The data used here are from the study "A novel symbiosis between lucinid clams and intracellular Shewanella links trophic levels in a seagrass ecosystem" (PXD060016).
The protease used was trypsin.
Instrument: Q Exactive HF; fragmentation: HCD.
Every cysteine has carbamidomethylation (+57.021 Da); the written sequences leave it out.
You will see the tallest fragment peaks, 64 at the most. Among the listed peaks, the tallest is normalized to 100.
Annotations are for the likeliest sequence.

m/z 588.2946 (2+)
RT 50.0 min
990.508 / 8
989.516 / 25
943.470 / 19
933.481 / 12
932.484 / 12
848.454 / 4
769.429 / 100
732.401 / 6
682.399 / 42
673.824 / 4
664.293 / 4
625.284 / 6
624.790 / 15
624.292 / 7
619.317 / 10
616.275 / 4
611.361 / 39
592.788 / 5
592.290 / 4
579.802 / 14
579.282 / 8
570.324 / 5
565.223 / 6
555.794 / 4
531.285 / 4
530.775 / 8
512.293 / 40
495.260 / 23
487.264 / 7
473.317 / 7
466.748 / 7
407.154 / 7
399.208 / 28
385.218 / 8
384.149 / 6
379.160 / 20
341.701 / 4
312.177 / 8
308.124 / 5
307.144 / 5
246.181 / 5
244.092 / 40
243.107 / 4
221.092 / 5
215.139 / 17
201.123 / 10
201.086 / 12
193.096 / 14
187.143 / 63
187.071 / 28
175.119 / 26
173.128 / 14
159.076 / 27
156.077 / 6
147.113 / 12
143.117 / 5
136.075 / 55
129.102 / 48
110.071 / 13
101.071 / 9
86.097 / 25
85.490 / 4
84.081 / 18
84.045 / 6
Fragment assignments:
mz,ion
175.12,y1 +R
312.18,y2 +H
399.21,y3 +S
512.29,y4 +I
611.36,y5 +V
682.40,y6 +A
341.70,y6++
769.43,y7 +S
385.22,y7++
932.48,y8 +Y
466.75,y8++
989.52,y9 +G
495.26,y9++
530.78,y10++ +A
187.07,b2 +DA
244.09,b3 +G
407.15,b4 +Y
565.22,b6 +SA
664.29,b7 +V
159.08,a2
379.16,a4
579.28,prec-H2O++
173.13,int(IS-CO)
193.10,int(GY-CO)
201.12,int(IS)
221.09,int(GY)
308.12,int(GYS)
86.10,immonium L/I
110.07,immonium H
136.08,immonium Y
933.48,y8 M+1
Putative peptide: DAGYSAVISHR
Confidence in the match: 0.99
Modifications: none
Calculated mass: 1174.5731 Da
Precursor mass error: +1.3 ppm
Share of listed intensity explained: 65%
Protein: Enolase (eno, A0A9E4KCX2)
Protein positions: 126-136
Residues whose order the peaks leave open: none